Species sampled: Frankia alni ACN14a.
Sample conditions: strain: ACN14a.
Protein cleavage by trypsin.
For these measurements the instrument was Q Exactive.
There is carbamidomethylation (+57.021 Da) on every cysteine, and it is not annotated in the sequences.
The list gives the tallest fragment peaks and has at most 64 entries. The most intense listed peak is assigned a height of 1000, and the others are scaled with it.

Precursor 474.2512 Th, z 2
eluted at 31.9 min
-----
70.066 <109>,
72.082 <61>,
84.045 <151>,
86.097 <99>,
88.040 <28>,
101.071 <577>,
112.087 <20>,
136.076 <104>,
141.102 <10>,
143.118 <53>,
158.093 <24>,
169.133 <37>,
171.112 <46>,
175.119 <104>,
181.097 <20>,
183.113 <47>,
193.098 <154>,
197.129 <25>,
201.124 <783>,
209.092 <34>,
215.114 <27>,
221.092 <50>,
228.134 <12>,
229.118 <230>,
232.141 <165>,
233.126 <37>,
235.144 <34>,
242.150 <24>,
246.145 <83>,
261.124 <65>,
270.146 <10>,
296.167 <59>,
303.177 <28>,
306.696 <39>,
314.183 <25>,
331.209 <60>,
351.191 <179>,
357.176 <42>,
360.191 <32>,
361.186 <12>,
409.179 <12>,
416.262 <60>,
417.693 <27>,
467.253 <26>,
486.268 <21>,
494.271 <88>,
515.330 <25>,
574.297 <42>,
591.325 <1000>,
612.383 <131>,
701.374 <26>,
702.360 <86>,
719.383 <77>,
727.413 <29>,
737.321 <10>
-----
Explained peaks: 175.119 y1; 232.141 y2; 331.209 y3; 494.271 y4; 591.325 y5; 296.167 y5(2+); 719.383 y6; 229.118 b2; 357.176 b3; 158.093 y1-NH3; 215.114 y2-NH3; 314.183 y3-NH3; 574.297 y5-NH3; 702.360 y6-NH3; 88.040 a1; 201.124 a2; 233.126 internal PY-CO; 242.150 internal LQ; 261.124 internal PY; 360.191 internal PYV; 70.066 immonium P; 72.082 immonium V; 84.045 immonium Q-NH3; 86.097 immonium L/I; 101.071 immonium Q; 112.087 immonium R-NH3; 136.076 immonium Y
First choice: DLQPYVGR
Confidence: 99%
Alternative assignments: none in contention
Modified residues: none
Calculated monoisotopic mass: 946.4872 Da
Precursor mass error: +0.7 ppm
Matched intensity: 77%
Bond coverage: 6 of 7
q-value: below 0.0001
Measured neutral mass: 946.488 Da